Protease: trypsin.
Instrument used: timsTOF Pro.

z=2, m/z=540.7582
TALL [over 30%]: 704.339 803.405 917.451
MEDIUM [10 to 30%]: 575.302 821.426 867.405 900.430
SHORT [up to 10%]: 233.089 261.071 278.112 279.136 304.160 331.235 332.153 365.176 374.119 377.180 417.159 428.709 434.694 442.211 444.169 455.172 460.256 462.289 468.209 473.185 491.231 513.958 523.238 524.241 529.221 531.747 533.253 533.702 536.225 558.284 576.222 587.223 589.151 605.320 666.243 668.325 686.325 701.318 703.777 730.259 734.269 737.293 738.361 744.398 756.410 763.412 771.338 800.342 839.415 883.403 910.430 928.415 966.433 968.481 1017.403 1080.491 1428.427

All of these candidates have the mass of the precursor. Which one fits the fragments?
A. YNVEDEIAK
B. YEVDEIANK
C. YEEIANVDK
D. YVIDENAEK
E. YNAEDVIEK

A, peptide YNVEDEIAK. Compare the matched b and y ions: 7 for A, 1 for B, 1 for C, 1 for D and 3 for E.

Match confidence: 0.99
Identified fragments: 331.235 y3, 575.302 y5, 704.339 y6, 803.405 y7, 917.451 y8, 278.112 b2, 377.180 b3, 558.284 y5-NH3, 686.325 y6-H2O, 900.430 y8-NH3, 531.747 precursor-H2O²⁺, 374.119 internal EDE, 473.185 internal VEDE